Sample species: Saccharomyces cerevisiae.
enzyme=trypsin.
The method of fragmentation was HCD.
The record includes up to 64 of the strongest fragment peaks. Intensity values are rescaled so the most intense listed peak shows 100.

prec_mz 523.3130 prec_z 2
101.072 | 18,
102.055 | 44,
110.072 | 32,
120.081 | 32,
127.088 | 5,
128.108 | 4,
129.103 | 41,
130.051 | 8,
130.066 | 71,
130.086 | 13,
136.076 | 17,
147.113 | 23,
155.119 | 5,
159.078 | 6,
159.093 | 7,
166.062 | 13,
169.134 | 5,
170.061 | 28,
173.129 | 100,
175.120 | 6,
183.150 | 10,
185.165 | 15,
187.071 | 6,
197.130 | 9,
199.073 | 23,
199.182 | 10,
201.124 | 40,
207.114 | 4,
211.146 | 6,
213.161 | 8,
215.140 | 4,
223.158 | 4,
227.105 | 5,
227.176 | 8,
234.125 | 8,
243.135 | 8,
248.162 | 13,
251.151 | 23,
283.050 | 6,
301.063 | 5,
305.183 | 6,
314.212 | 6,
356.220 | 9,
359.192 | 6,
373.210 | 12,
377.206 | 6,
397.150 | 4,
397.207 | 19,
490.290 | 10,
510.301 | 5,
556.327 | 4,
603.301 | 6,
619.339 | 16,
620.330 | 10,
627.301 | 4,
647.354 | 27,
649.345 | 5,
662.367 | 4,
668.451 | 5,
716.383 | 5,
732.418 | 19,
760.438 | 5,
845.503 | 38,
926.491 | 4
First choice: TVLLELETK
Match probability: 99%
Formula: C47H84N10O16
Intensity explained: 41%
Cleavages seen: 7 of 8
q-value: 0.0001
From protein: Ubiquitin carboxyl-terminal hydrolase 16 (UBP16, Q02863)
Taxon: Saccharomyces cerevisiae
Observed mass: 1044.611 Da
Stretches of unproven order: T1-V2
Ions assigned: 147.11 is y1 +K, 248.16 is y2 +T, 377.21 is y3 +E, 490.29 is y4 +L, 619.34 is y5 +E, 732.42 is y6 +L, 845.50 is y7 +L, 201.12 is b2 +TV, 314.21 is b3 +L, 129.10 is y1-H2O, 130.09 is y1-NH3, 359.19 is y3-H2O, 173.13 is a2, 356.22 is internal-LLE, 102.06 is E immonium